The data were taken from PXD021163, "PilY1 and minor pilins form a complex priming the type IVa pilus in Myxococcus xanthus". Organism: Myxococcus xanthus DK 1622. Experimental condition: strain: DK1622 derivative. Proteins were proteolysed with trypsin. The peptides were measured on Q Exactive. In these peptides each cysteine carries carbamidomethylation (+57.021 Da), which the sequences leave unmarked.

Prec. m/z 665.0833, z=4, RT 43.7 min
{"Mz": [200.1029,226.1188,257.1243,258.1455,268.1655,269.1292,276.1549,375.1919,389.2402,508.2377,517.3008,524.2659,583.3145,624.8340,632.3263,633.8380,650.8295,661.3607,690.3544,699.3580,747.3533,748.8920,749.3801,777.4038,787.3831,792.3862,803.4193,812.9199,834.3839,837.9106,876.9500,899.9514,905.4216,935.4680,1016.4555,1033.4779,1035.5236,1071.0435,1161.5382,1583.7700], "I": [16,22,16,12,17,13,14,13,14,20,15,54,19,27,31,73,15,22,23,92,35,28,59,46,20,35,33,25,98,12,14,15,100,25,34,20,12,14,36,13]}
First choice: KVKPGNPLDTDTMVGAQASN(deam)DQLEK [very strong]
Mods: deamidation on N20
Matched intensity: 67%
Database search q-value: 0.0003
Measured neutral mass: 2656.304 Da
Marked peaks: 200.1029 int(AQ), 257.1243 int(GAQ), 258.1455 y2-H2O, 276.1549 y2, 389.2402 y3, 508.2377 y9-H2O²⁺, 517.3008 y4, 583.3145 b11²⁺, 624.8340 b12-H2O²⁺, 632.3263 y5, 633.8380 b12²⁺, 690.3544 b13-H2O²⁺, 699.3580 b13²⁺, 747.3533 y6, 748.8920 b14²⁺, 777.4038 b15²⁺, 812.9199 b16²⁺, 834.3839 y7, 876.9500 b17²⁺, 905.4216 y8, 1016.4555 y9-NH3, 1033.4779 y9, 1161.5382 y11